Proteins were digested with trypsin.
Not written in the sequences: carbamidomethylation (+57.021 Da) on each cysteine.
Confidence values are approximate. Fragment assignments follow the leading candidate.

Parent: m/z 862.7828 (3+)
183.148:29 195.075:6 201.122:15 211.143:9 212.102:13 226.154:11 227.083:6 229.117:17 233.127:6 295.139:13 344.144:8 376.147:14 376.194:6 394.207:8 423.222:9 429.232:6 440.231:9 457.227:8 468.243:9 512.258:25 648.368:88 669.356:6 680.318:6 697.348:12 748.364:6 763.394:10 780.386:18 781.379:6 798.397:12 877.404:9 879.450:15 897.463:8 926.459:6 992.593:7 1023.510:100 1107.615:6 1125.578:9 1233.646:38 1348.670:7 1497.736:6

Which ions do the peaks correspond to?
423.222	y3
648.368	y5
763.394	y6
926.459	y7
1023.510	y8
512.258	y8++
1233.646	y10
1348.670	y11
212.102	b2
697.348	b7
798.397	b8
897.463	b9
1125.578	b11
195.075	b2-NH3
295.139	b3-H2O
394.207	b4-H2O
680.318	b7-NH3
780.386	b8-H2O
879.450	b9-H2O
669.356	a7
183.148	internal-PI-CO
201.122	internal-TV
211.143	internal-PI
226.154	internal-PK
229.117	internal-ID
344.144	internal-DLD
376.147	internal-PYD
429.232	internal-TVID
457.227	internal-IDLD
748.364	internal-PYDPKF

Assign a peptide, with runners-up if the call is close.
NPTVDGITVIDLDPIPYDPKFEK (secure)

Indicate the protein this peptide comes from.
Genome polyprotein (A0A1S6Q9R3, Dengue virus), residues 2387 to 2409; number of other genes with the same peptide: 169.

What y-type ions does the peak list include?
y3, y5, y6, y7, y8, y10 and y11.

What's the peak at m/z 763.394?
At m/z 763.394: y6, corresponding to the last 6 residues (DPKFEK), charge 1+.